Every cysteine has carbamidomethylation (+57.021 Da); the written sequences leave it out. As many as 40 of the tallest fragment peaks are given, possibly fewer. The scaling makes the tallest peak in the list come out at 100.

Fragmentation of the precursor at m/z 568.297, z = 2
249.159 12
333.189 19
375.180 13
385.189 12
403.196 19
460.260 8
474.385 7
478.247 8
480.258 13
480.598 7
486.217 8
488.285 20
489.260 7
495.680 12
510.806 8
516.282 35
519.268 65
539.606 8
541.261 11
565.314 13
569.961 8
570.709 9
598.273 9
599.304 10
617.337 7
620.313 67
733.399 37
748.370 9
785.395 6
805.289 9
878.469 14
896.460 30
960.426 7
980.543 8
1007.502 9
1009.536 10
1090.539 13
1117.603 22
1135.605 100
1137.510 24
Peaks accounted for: y3 +ASR 333.189 | y4 +W 519.268 | y5 +T 620.313 | y6 +L 733.399 | y7 +Y 896.460 | b3 +(-18.01)-EKY 403.196 | b4 +L 516.282 | b5 +T 617.337 | b3-H2O 385.189 | b6-H2O 785.395 | a4 488.285
Candidate: (-18.01)-EKYLTWASR
Posterior probability: 0.65
Could also be: none
Neutral mass: 1134.579 Da

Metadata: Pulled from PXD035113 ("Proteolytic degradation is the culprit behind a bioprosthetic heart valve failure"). Sample source (organism): Homo sapiens. Enzyme used for proteolysis: trypsin. Data were collected on maXis.